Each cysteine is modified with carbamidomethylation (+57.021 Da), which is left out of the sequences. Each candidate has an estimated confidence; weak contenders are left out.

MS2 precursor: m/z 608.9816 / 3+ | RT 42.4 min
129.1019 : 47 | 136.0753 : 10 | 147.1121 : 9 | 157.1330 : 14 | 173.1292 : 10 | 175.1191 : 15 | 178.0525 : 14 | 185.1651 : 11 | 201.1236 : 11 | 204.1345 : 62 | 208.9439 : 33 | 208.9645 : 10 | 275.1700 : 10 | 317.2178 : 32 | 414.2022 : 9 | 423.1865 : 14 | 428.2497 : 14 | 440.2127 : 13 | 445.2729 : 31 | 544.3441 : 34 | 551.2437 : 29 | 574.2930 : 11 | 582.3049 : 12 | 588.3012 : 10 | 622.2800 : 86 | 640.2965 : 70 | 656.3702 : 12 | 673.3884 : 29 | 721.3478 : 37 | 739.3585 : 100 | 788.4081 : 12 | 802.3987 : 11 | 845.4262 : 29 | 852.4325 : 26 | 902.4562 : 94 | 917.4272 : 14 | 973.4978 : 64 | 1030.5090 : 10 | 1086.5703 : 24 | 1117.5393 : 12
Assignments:
147.1121	y1
204.1345	y2
317.2178	y3
445.2729	y4
544.3441	y5
673.3884	y6
788.4081	y7
845.4262	y8
902.4562	y9
973.4978	y10
1086.5703	y11
640.2965	b6
739.3585	b7
852.4325	b8
129.1019	y1-H2O
428.2497	y4-NH3
656.3702	y6-NH3
423.1865	b4-H2O
551.2437	b5-H2O
622.2800	b6-H2O
721.3478	b7-H2O
440.2127	int PVDQ
Interpretation: EPVDQAVLAGGDEVQIGK
Estimated confidence: secure
Modified residues: none
Chemical formula: C78H129N21O29
Calculated monoisotopic mass: 1823.9265 Da
Precursor error: -1.9 ppm
Intensity explained: 79%
Backbone bonds with an ion: 12 of 17
Residues whose order the peaks leave open: E1-A6

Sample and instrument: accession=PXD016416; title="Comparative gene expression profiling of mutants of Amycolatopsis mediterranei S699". Source organism: Amycolatopsis mediterranei S699. Conditions of this sample: material: cells. Enzymatic digestion was performed using trypsin. Tandem mass spectra were obtained on Q Exactive.